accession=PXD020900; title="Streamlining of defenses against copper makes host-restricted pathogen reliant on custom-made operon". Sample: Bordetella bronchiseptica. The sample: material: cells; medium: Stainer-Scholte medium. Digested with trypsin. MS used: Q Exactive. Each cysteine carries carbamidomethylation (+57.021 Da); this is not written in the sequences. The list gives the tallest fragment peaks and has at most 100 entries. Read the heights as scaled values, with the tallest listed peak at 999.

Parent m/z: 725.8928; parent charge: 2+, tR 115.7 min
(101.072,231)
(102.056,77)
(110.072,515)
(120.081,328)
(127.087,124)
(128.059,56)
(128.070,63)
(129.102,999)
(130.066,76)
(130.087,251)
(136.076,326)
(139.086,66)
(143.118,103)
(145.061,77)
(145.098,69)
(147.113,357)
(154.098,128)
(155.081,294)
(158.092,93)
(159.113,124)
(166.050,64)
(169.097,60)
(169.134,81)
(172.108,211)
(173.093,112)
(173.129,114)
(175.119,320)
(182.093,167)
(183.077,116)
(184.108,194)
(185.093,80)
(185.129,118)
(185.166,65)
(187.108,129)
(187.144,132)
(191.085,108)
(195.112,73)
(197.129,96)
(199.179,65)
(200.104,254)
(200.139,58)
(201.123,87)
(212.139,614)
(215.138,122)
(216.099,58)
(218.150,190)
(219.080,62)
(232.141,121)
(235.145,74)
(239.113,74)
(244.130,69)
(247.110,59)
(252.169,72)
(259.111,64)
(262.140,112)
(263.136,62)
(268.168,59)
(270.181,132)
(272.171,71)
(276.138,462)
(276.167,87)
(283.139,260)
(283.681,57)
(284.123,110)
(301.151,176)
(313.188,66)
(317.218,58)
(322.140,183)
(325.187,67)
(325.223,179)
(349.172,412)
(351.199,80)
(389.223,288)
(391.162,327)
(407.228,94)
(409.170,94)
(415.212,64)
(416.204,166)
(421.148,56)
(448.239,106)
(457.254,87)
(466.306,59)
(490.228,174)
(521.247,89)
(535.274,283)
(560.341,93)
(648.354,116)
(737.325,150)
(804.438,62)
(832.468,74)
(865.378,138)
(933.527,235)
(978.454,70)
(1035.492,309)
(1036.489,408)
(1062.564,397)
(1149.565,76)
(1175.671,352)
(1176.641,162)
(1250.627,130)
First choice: M[Oxidation]KIETALLSVSDK
Conf.: 0.99
Competing matches: none
Modifications: oxidation on M1
Elemental formula: C62H111N15O22S
Calculated monoisotopic mass: 1449.7749 Da
Precursor error: -2.6 ppm
Backbone bonds with an ion: 9 of 12
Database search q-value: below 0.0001
Taxon: Bordetella bronchiseptica
Precursor neutral mass: 1449.771 Da
Order not shown by the fragments: M1-K2, T5-L7
Matched peaks: 102.056 [imm(E)], 129.102 [y1-18], 130.087 [y1-17], 147.113 [y1], 212.139 [b2-64], 244.130 [y2-18], 259.111 [b2-17], 262.140 [y2], 276.138 [b2], 325.223 [b3-64], 349.172 [y3], 389.223 [b3], 448.239 [y4], 535.274 [y5], 648.354 [y6], 933.527 [y9], 1062.564 [y10]